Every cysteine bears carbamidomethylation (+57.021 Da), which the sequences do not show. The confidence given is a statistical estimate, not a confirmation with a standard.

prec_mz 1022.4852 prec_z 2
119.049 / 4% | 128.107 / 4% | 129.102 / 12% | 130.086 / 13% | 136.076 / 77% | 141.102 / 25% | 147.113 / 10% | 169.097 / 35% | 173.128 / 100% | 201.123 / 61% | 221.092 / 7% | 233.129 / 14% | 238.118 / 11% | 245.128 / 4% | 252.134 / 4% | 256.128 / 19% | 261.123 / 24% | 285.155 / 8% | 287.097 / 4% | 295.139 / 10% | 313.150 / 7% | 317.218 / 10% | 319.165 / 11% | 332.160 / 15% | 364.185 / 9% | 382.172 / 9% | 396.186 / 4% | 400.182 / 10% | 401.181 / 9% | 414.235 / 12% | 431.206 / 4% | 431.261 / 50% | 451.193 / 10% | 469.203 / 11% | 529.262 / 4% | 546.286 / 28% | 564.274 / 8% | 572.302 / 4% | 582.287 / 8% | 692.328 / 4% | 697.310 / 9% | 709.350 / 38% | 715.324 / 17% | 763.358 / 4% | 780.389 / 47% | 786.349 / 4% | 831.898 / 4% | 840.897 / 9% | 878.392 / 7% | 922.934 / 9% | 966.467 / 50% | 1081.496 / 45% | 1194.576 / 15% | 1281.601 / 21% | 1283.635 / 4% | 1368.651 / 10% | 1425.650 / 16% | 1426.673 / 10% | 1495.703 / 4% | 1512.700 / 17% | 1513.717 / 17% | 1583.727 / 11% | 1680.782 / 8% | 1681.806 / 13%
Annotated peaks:
147.113	y1 +K
317.218	y3 +GI
431.261	y4 +N
546.286	y5 +D
709.350	y6 +Y
780.389	y7 +A
966.467	y8 +W
1081.496	y9 +D
1194.576	y10 +I
1281.601	y11 +S
1368.651	y12 +S
1425.650	y13 +G
1512.700	y14 +S
1583.727	y15 +A
1680.782	y16 +P
840.897	y16 2+
201.123	b2 +TV
364.185	b3 +Y
763.358	b8
129.102	y1-H2O
130.086	y1-NH3
414.235	y4-NH3
529.262	y5-NH3
692.328	y6-NH3
831.898	y16-H2O 2+
173.128	a2
141.102	internal PA-CO
169.097	internal PA
233.129	internal YP-CO
238.118	internal PAS-H2O
256.128	internal PAS
261.123	internal YP
285.155	internal NGI
287.097	internal DNG
313.150	internal PASG
332.160	internal YPA
400.182	internal DNGI
136.076	imm. Y
Best candidate: TVYPASGSSIDWAYDNGIK [confident]
Elemental formula: C92H134N22O31 | Mass error: -1.3 ppm | From protein: Carboxypeptidase A4 (CPA4, Q9UI42) | Residues: 358-376 | Species: Homo sapiens | Precursor neutral mass: 2042.956 Da | Residues the ladder does not order: T1-V2, G17-I18

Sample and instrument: The specimen is from Homo sapiens. Ion dissociation was performed by HCD.